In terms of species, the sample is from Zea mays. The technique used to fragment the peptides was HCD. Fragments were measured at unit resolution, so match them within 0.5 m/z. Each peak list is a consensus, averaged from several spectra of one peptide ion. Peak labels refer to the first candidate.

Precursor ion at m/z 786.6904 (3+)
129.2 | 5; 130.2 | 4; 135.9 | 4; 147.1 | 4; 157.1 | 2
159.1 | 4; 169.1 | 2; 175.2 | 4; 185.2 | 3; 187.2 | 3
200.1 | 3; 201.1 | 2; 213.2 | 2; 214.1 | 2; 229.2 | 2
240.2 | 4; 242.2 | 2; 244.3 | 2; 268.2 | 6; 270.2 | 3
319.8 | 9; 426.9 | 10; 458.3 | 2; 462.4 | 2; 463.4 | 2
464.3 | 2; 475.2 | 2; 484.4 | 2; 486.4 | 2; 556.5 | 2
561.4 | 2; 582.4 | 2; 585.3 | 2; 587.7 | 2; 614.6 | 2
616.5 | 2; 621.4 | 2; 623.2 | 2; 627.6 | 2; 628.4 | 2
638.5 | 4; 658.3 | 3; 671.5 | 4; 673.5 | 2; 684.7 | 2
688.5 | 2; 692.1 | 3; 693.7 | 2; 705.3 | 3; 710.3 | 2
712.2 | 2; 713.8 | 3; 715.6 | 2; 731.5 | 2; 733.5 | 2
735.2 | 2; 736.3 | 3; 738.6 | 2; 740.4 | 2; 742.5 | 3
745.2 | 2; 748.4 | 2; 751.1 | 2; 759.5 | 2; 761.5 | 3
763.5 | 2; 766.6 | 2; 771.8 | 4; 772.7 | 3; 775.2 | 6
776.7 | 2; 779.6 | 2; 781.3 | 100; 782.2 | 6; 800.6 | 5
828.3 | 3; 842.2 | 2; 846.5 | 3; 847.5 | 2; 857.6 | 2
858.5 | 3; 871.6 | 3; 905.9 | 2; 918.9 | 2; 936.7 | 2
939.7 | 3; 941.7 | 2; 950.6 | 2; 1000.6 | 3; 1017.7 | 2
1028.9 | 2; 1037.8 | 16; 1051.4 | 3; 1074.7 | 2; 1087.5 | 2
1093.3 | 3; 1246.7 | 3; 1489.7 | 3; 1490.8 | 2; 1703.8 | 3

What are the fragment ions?
mz,ion
175.2,y1 +R
638.5,y4 +FC[+57.0215]R
319.8,y4²⁺
426.9,y6²⁺ +VD
484.4,y7²⁺ +D
671.5,y10²⁺ +SWT
800.6,y12²⁺ +EE
939.7,y14²⁺ +YD
1037.8,y16²⁺ +PV
759.5,b6
268.2,b2-NH3
135.9,immonium Y
159.1,immonium W

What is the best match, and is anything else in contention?
QRPVYDEESWTDVDFC[+57.0215]RR
ID confidence: near certain, 99%

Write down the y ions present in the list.
y1, y4, y6, y7, y10, y12, y14 and y16.

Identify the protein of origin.
Dihydroflavonol 4-reductase (A1, P51108), residues 143 to 160.

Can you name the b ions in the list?
b6.